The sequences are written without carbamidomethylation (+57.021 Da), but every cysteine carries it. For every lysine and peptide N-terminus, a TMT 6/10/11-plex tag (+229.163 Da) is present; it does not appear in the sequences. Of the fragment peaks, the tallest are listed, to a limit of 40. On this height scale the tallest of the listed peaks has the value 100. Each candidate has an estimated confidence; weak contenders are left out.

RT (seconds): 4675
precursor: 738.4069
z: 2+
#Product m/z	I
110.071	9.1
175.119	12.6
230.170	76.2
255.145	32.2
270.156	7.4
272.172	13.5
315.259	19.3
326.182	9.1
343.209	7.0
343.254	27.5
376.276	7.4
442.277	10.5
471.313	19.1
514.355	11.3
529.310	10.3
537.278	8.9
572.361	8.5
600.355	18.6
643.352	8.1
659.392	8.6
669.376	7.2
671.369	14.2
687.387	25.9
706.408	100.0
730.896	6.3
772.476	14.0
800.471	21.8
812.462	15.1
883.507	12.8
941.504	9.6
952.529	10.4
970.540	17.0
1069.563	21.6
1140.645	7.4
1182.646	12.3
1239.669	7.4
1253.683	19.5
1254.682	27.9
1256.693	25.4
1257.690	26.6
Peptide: LQESLM[Oxidation]SVAPR
Match confidence: confident, 99%
Other possibilities: none
Modified residues: oxidation on M6
Elemental formula: C60[13C]4H111N16[15N]O20S
Calculated monoisotopic mass: 1474.8017 Da
Error: -1.6 ppm
From protein: 4-aminobutyrate aminotransferase, mitochondrial (Abat, P61922)
Protein positions: 143-153
Organism: Mus musculus
Residues whose order the peaks leave open: none
Identified fragments: 706.408 = precursor-CH4SO++ | 230.170 = whole tag | 255.145 = y2-NH3 | 343.254 = b1 | 687.387 = b4 | 800.471 = b5 | 1069.563 = y10-CH4SO | 315.259 = a1 | 471.313 = b2 | 600.355 = b3 | 970.540 = b7-CH4SO | 812.462 = y8-CH4SO | 772.476 = a5 | 272.172 = y2 | 883.507 = b6-CH4SO | 175.119 = y1 | 442.277 = y4 | 529.310 = y5 | 941.504 = y9-CH4SO | 326.182 = y3-NH3 | 659.392 = a4 | 572.361 = a3 | 1140.645 = b9-CH4SO | 669.376 = b4-H2O | 343.209 = y3

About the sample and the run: Sample species: Mus musculus. The sample: strain: C57BL/6J background; material: hippocampus; time: postnatal day 20; extract: total proteome (phospho-enrichment flow-through), high-pH reversed-phase fraction; tmt mix: 5 control and 5 Ndr1/2 double knockout hippocampi; fraction: high-pH fraction 4. Protein digestion was performed with trypsin. The spectra come from Orbitrap Eclipse, and fragmentation was by HCD.